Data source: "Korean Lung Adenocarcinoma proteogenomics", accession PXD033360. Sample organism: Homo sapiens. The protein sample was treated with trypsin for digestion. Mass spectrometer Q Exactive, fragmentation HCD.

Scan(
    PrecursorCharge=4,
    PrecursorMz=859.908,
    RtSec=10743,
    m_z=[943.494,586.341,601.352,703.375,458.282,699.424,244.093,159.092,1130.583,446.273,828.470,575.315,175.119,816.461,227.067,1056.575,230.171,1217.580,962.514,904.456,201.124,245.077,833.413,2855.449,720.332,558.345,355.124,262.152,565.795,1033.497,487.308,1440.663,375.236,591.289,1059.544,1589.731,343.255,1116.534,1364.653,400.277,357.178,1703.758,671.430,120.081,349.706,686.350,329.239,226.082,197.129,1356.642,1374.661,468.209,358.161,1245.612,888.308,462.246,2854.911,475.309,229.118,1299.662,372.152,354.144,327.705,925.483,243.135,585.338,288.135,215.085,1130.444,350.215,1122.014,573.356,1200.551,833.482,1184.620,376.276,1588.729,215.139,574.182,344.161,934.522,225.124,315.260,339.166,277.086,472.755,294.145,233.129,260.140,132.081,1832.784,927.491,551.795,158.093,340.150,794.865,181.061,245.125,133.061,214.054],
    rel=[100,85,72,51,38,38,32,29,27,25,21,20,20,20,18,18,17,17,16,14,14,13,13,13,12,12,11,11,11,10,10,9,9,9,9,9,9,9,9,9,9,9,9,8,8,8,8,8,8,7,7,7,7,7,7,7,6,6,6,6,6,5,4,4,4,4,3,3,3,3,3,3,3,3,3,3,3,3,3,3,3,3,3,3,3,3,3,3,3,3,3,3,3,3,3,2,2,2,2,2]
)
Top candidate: (+229.16)-IDQIEDLQDQLEDMM(+15.99)EDANEIQEALSR
P(correct): 50%
Other possibilities: (+229.16)-IDQIEDLQDQLEDM(+15.99)MEDANEIQEALSR, 40%
Protein: Charged multivesicular body protein 5 (CHMP5, Q9NZZ3)
Position in protein: 125-151
Protein's organism: Homo sapiens
Observed mass: 3435.603 Da
Assignments, taking the likeliest candidate: 158.09: y1-NH3, 175.12: y1, 201.12: LS internal, 215.14: IE-CO internal, 225.12: IE-H2O internal, 227.07: ED-H2O internal, 229.12: DL internal, 230.17: cleaved tag, 243.14: IE internal, 244.09: DQ internal, 245.08: ED internal, 245.13: y2-NH3, 262.15: y2, 277.09: M(+15.99)E internal, 315.26: a1, 340.15: IED-H2O internal, 343.26: b1, 357.18: DQI internal, 358.16: IED internal, 372.15: QDQ internal, 375.24: y3, 446.27: y4, 458.28: b2, 558.35: a3, 565.80: y10²⁺, 575.32: y5, 586.34: b3, 671.43: a4, 686.35: y6-NH3, 699.42: b4, 703.38: y6, 816.46: y7, 828.47: b5, 925.48: b6-H2O, 927.49: y8-H2O, 943.49: b6, 1056.58: b7, 1059.54: y9, 1130.58: y10, 1245.61: y11, 1299.66: b9, 1356.64: y12-H2O, 1374.66: y12, 1588.73: y14-CH4SO, 1703.76: y15-CH4SO